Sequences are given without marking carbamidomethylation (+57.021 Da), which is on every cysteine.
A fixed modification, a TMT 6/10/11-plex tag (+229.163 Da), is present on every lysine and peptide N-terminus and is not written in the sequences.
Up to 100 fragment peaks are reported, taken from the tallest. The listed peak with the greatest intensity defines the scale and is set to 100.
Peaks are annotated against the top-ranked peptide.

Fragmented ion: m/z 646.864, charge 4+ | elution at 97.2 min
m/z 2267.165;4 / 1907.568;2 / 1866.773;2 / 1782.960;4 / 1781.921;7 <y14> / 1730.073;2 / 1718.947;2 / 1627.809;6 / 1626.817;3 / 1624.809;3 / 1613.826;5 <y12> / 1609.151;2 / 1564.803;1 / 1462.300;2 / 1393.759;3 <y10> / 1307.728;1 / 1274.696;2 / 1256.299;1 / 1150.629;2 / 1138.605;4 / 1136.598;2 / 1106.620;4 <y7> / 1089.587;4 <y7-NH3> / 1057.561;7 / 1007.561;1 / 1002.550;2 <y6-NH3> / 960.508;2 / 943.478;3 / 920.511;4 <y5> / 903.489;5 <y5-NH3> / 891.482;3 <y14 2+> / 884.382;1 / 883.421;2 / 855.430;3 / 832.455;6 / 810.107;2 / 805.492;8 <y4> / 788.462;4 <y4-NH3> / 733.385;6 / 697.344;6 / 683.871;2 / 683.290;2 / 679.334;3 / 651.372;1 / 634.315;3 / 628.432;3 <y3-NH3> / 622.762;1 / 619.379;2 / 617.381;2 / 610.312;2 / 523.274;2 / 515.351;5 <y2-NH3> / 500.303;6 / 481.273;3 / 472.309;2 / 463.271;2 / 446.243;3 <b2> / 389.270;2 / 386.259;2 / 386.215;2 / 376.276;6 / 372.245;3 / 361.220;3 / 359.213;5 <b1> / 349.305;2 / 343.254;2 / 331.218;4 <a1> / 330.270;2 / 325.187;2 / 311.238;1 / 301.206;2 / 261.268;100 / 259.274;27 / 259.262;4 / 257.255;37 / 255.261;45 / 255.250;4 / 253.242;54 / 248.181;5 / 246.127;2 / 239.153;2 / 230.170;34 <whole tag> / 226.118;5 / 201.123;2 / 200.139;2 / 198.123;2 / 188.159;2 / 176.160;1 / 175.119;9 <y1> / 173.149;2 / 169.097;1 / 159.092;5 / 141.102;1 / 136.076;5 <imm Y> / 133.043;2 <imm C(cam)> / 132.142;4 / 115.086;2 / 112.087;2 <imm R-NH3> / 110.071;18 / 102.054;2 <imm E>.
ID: ESKPAGYSSLSVDCIKR (highly likely, 90%)
Mods: only the fixed ones
Formula: C104[13C]12H193N26[15N]3O34S
Matched intensity: 20%
Observed mass: 2583.427 Da

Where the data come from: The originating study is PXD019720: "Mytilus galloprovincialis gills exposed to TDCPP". Organism: Mytilus galloprovincialis. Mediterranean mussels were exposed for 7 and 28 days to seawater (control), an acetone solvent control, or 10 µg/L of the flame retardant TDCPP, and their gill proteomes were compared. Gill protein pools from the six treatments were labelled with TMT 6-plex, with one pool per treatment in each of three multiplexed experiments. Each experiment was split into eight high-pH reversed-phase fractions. Conditions of this sample: run type: fraction series; material: gills; mixed conditions: control, solvent control (acetone) and TDCPP 10 µg/L at 7 and 28 days; extract: high pH reversed-phase peptide fraction; fraction: fraction 6. Proteins were digested with trypsin. The instrument in this experiment was LTQ Orbitrap Elite.